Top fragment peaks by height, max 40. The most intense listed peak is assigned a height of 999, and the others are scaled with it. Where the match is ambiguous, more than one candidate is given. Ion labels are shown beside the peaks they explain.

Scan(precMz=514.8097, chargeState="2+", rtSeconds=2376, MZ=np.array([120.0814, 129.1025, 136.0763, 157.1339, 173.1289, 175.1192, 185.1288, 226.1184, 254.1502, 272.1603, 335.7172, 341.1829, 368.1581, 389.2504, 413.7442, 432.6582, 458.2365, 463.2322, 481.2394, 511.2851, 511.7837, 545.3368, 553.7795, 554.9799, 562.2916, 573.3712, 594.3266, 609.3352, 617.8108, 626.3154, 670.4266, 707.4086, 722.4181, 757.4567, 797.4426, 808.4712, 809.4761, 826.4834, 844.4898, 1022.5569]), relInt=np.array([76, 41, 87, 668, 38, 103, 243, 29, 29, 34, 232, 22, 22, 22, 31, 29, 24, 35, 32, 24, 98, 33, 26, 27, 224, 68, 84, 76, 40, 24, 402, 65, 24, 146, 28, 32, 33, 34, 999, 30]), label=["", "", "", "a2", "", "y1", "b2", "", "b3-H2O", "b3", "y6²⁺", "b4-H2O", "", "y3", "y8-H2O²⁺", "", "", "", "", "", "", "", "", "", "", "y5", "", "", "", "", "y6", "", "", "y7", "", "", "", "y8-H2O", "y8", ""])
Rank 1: AISSPALTLR
ID confidence: 99%
PTMs: none | Formula: C45H81N13O14 | Theoretical neutral mass: 1027.6026 Da | Precursor mass error: +2.2 ppm | Neutral mass: 1027.605 Da | Order taken from the database: A1-I2, A6-L7, T8-L9

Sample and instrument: Source species: Homo sapiens. Peptide fragmentation: HCD.